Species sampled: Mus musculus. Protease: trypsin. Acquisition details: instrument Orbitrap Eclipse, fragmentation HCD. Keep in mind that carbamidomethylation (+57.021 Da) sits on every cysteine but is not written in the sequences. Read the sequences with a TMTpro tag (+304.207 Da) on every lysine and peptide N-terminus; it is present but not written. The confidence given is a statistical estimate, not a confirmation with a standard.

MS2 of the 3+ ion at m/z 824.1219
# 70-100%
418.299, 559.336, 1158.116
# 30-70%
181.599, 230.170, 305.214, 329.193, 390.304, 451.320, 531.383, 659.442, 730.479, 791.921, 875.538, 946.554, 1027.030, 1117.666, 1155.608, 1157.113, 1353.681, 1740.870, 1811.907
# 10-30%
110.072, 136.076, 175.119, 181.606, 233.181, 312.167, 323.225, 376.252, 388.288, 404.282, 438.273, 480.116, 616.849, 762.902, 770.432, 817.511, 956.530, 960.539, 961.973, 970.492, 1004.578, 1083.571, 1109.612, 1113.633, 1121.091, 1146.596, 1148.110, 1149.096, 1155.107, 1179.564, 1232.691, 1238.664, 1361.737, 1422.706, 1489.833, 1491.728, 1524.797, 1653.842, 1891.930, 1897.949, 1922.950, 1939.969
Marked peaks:
y1	175.119
y3	329.193
y5	875.538
y5²⁺	438.273
y6	1004.578
y7	1117.666
y7²⁺	559.336
y8	1232.691
y8²⁺	616.849
y9	1361.737
y10	1524.797
y10²⁺	762.902
y11	1653.842
y12	1740.870
y13	1811.907
y14	1939.969
y14²⁺	970.492
y15²⁺	1027.030
b1	418.299
b2	531.383
b3	659.442
b4	730.479
b5	817.511
b6	946.554
b7	1109.612
b8	1238.664
b9	1353.681
y3-NH3	312.167
y14-NH3	1922.950
y14-NH3²⁺	961.973
a1	390.304
immonium Y	136.076
cleaved tag	305.214
Peptide call: ILQASEYEDLENKPGR
Confidence in the match: 99%
Formula: C96[13C]14H178N24[15N]4O35; Error: +3.2 ppm; Share of listed intensity explained: 59%; Bond coverage: 13 of 15; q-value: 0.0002; Organism: Mus musculus; Measured neutral mass: 2469.344 Da; Specificity: one end was not made by the enzyme; Order not shown by the fragments: N12-K13, P14-G15